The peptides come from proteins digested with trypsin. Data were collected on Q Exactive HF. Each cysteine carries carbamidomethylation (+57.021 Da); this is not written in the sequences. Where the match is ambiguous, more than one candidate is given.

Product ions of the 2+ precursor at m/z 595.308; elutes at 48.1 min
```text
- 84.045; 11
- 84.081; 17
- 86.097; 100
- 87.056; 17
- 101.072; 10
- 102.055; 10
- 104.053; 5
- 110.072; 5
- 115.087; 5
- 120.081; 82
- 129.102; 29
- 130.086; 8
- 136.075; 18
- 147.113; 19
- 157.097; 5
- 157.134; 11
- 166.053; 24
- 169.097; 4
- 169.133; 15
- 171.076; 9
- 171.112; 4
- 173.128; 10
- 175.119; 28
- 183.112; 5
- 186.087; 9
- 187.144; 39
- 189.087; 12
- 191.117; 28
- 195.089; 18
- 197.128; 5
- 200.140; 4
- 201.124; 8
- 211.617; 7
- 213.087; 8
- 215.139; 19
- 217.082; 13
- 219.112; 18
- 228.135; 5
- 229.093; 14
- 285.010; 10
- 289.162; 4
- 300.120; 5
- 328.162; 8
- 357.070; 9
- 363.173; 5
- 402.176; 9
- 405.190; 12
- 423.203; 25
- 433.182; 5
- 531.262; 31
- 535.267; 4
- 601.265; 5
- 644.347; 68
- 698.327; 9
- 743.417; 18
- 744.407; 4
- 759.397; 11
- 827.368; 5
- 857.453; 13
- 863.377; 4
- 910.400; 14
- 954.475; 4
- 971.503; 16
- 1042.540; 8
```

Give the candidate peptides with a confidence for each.
FANNVLNQNR
Est. probability: 99%
Not ruled out: -

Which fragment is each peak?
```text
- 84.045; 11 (imm. Q-NH3)
- 84.081; 17 (n/a)
- 86.097; 100 (imm. L/I)
- 87.056; 17 (imm. N)
- 101.072; 10 (imm. Q)
- 102.055; 10 (n/a)
- 104.053; 5 (n/a)
- 110.072; 5 (n/a)
- 115.087; 5 (n/a)
- 120.081; 82 (imm. F)
- 129.102; 29 (n/a)
- 130.086; 8 (n/a)
- 136.075; 18 (n/a)
- 147.113; 19 (n/a)
- 157.097; 5 (n/a)
- 157.134; 11 (n/a)
- 166.053; 24 (n/a)
- 169.097; 4 (n/a)
- 169.133; 15 (n/a)
- 171.076; 9 (n/a)
- 171.112; 4 (n/a)
- 173.128; 10 (n/a)
- 175.119; 28 (y1)
- 183.112; 5 (n/a)
- 186.087; 9 (AN internal)
- 187.144; 39 (n/a)
- 189.087; 12 (n/a)
- 191.117; 28 (a2)
- 195.089; 18 (n/a)
- 197.128; 5 (n/a)
- 200.140; 4 (LN-CO internal)
- 201.124; 8 (n/a)
- 211.617; 7 (n/a)
- 213.087; 8 (n/a)
- 215.139; 19 (n/a)
- 217.082; 13 (n/a)
- 219.112; 18 (b2)
- 228.135; 5 (LN internal)
- 229.093; 14 (NN internal)
- 285.010; 10 (n/a)
- 289.162; 4 (y2)
- 300.120; 5 (n/a)
- 328.162; 8 (NNV internal)
- 357.070; 9 (n/a)
- 363.173; 5 (n/a)
- 402.176; 9 (n/a)
- 405.190; 12 (n/a)
- 423.203; 25 (n/a)
- 433.182; 5 (n/a)
- 531.262; 31 (y4)
- 535.267; 4 (n/a)
- 601.265; 5 (n/a)
- 644.347; 68 (y5)
- 698.327; 9 (n/a)
- 743.417; 18 (y6)
- 744.407; 4 (n/a)
- 759.397; 11 (n/a)
- 827.368; 5 (n/a)
- 857.453; 13 (y7)
- 863.377; 4 (n/a)
- 910.400; 14 (n/a)
- 954.475; 4 (y8-NH3)
- 971.503; 16 (y8)
- 1042.540; 8 (y9)
```

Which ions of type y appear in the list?
y1, y2, y4, y5, y6, y7, y8 and y9.

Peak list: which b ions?
b2.

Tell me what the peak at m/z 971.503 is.
Ion: y8. m/z: 971.503. Corresponds to the last 8 residues (NNVLNQNR), charge 1+.

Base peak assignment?
At m/z 86.097 the ion is imm. L/I, which denotes the immonium ion of leucine or isoleucine.